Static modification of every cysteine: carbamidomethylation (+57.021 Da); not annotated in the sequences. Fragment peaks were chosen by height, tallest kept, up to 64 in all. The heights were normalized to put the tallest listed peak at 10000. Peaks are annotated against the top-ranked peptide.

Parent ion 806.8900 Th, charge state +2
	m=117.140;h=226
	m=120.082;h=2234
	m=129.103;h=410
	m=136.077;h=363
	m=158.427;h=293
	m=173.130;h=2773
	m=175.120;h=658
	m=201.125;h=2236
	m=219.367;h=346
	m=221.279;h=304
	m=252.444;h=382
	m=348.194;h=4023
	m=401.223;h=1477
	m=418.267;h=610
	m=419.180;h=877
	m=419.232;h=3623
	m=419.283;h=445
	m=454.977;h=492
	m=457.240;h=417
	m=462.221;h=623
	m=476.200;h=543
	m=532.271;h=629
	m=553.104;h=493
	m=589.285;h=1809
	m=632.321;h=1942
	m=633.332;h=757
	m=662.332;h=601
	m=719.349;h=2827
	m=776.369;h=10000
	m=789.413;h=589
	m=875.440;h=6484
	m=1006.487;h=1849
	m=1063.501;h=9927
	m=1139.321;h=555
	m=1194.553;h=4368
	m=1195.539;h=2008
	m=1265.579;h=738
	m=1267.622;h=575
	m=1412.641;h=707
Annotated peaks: immonium F (120.08), a2 (173.13), y1 (175.12), b2 (201.13), b3 (348.19), b4-H2O (401.22), MGMV internal (419.18), b4 (419.23), b6-H2O (589.29), y6 (632.32), y7 (719.35), y8 (776.37), y9 (875.44), y10 (1006.49), y11 (1063.50), y12 (1194.55), y13 (1265.58), y14 (1412.64)
Ranking:
1. SIFAMGMVGSGTNNAR (0.99)
PTMs: none
Elemental formula: C66H109N21O22S2
Calculated mass: 1611.7497 Da
Error: +9.7 ppm
Bonds covered: 10 of 15
Protein match: 26S proteasome non-ATPase regulatory subunit 2 (PSMD2, Q13200)
Protein positions: 725-740
Precursor neutral mass: 1611.765 Da
Order not fixed by the main ion series: S1-I2, G11-A15

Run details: This one is from Homo sapiens. The method of fragmentation was HCD.